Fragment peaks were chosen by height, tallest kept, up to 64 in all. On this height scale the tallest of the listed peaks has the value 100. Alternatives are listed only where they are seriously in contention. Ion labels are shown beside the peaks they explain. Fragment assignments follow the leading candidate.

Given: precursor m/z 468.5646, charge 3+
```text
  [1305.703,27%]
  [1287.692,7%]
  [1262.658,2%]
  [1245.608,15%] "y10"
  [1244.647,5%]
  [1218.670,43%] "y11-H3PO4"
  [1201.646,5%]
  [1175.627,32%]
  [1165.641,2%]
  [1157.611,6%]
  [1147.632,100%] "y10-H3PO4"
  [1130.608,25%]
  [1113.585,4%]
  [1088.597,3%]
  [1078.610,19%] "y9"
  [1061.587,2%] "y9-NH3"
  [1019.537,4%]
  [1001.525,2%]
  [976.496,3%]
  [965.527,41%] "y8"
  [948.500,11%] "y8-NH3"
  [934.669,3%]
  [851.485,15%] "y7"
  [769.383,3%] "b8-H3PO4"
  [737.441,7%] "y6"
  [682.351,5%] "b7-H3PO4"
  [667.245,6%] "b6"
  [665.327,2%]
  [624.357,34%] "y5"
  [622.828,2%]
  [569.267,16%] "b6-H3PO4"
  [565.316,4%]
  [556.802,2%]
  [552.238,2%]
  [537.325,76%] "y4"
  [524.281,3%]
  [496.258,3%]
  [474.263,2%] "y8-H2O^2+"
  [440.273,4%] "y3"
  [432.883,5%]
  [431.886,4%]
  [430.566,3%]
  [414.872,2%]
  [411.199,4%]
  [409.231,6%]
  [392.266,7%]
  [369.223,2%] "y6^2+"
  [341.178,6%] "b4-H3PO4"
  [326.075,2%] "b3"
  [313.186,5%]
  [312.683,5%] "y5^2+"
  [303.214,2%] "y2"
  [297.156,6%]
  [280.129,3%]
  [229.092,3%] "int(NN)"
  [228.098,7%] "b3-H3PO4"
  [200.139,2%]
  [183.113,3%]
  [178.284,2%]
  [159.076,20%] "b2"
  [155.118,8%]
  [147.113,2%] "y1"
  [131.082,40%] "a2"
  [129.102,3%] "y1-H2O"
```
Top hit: SAS[Phospho]LNNLSPHRK
Assignment confidence: 75%
Lower-ranked matches: S[Phospho]ASLNNLSPHRK (20%)
The site of the modification is ambiguous.
Protein match: Cyclin-like domain-containing protein (A0A913WRV7); Taxon: Exaiptasia diaphana; Observed mass: 1402.672 Da

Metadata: Derived from Exaiptasia diaphana. Recorded for this sample: material: whole anemones; extract: TiO2 phosphopeptide enrichment after high pH fractionation. Proteins were proteolysed with trypsin. The peak lists were processed by MaxQuant, which moves fragments of known charge to their 1+ m/z.